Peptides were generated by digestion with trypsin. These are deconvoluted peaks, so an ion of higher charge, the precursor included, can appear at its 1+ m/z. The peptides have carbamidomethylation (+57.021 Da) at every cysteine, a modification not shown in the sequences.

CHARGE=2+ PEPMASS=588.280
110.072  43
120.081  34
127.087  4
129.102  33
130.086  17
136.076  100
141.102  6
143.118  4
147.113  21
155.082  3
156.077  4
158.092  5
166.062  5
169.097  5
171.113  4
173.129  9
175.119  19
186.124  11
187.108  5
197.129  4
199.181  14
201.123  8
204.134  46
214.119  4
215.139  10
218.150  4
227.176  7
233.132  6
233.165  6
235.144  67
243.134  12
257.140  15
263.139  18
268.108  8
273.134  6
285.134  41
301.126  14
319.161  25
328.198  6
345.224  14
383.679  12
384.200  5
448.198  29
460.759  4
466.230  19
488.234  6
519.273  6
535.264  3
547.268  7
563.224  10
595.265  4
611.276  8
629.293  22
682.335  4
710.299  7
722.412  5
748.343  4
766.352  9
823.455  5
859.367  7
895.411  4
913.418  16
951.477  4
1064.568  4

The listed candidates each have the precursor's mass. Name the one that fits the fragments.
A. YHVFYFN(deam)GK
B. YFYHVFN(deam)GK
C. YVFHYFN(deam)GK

C
Matches among the b and y ions: 7 for A, 4 for B and 10 for C.

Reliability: near certain, 99%
Identified fragments: 147.113 y1 | 204.134 y2 | 319.161 y3 | 466.230 y4 | 629.293 y5 | 766.352 y6 | 383.679 y6++ | 913.418 y7 | 263.139 b2 | 547.268 b4 | 129.102 y1-H2O | 130.086 y1-NH3 | 186.124 y2-H2O | 187.108 y2-NH3 | 235.144 a2 | 519.273 a4 | 257.140 internal-FH-CO | 285.134 internal-FH | 384.200 internal-VFH | 448.198 internal-FHY | 563.224 internal-HYFN(deam) | 595.265 internal-FHYF | 110.072 imm. H | 120.081 imm. F | 136.076 imm. Y